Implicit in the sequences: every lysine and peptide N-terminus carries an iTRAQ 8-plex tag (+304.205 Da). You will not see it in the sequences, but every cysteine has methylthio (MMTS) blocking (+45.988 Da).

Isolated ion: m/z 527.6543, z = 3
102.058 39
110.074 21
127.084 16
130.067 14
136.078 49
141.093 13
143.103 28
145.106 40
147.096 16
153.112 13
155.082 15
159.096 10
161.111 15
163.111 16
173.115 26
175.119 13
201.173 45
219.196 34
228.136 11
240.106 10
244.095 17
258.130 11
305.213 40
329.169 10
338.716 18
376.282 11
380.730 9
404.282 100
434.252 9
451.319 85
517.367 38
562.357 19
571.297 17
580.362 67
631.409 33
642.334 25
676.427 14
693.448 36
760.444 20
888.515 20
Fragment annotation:
ion	m/z
int(IN)	228.136
int(NE)	244.095
tag ion	305.213
y3-NH3²⁺	338.716
b1	404.282
y1	451.319
b2	517.367
y2-H2O	562.357
y2	580.362
b3	631.409
y3-NH3	676.427
y3	693.448
b5	888.515
Peptide candidates: {"VINEQLEK": "99%"}
PTMs: only the fixed ones | Molecular formula: C56[13C]14H121N17[15N]2O21 | Monoisotopic mass: 1579.9395 Da | Mass error: +1.0 ppm | Matched intensity: 48% | Observed mass: 1579.941 Da

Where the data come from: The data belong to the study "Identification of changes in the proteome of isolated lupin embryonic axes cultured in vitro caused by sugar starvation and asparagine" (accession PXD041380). The study's record names Lupinus albus and Lupinus mutabilis. Conditions of this sample: material: embryonic axes; time: 96 h in vitro culture; medium: Heller medium. The protease here was trypsin. The experiment used Q Exactive as its mass spectrometer.